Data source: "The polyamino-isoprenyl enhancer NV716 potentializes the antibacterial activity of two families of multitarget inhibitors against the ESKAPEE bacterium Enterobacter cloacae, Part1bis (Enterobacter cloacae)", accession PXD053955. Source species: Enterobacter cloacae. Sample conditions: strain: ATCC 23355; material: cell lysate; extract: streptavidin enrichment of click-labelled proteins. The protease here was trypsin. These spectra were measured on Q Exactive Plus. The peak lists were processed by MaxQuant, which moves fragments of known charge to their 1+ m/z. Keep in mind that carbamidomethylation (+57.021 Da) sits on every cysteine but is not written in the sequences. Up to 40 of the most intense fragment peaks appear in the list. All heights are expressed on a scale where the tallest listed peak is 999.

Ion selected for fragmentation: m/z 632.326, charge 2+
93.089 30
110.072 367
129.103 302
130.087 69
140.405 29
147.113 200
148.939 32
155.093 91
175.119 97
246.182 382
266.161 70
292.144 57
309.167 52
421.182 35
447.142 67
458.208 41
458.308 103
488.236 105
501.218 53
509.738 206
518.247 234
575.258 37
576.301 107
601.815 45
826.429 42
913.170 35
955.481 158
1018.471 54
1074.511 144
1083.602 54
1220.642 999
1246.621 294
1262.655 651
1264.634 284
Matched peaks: y1 +K at 147.113, y2 +V at 246.182, y6 at 576.301, y8 +HL at 826.429, y9 +E at 955.481, b2 +HK(+43.01) at 309.167, b4 +EH at 575.258, b9 at 1018.471, b9^2+ at 509.738, y1-18 at 129.103, y1-17 at 130.087, b2-17 at 292.144, b3-17 at 421.182, b9-17^2+ at 501.218, H immonium at 110.072
Peptide candidates:
  HK(+43.01)EHLGTGDVK, 0.75
  (+43.01)-HKEHLGTGDVK, 0.10
The fragments leave the site open.
Precursor neutral mass: 1262.637 Da